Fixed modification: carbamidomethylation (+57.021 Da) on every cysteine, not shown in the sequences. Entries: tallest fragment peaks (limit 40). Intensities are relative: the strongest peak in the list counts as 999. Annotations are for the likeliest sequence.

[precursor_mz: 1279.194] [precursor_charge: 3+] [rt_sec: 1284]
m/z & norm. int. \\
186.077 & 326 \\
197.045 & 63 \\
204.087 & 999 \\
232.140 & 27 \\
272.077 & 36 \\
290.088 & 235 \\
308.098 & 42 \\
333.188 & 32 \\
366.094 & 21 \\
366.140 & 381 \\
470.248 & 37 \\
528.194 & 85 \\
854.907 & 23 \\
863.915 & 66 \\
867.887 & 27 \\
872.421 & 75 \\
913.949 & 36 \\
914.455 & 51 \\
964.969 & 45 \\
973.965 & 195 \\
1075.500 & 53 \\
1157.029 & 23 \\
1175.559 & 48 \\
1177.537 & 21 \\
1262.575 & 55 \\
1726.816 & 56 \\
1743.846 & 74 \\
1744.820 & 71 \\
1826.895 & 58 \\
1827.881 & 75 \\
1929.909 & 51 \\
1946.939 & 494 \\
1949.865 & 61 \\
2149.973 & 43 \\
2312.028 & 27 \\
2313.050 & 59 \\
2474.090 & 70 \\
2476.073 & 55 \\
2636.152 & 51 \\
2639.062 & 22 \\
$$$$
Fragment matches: oxonium HexNAc (204.087), Y1+ (1946.939), oxonium HexHexNAc (366.140), oxonium HexNAc-H2O (186.077), oxonium NeuGc-H2O (290.088), Y1++ (973.965), oxonium Hex2HexNAc (528.194), Y0++ (872.421), Y0+ (1743.846), Y4+ (2474.090), Y3+ M+1 (2313.050), Y2++ (1075.500), Y5+ (2636.152), Y2+ (2149.973), oxonium NeuGc (308.098), y4+ (470.248), y3+ (333.188), y2+ (232.140), Y3+ (2312.028)
Top candidate: VLTNQESPYQN[Glycan:HexNAc4Hex6NeuGc1]HTGR (high)
Chemical formula: C152H243N29O85; Calculated mass: 3834.5584 Da; Bond coverage: 3 of 14; Observed mass: 3834.560 Da; Order taken from the database: V1-N11, G14-R15

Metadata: Proteolysis was carried out with trypsin. Tandem mass spectra were obtained on Q Exactive by means of HCD fragmentation.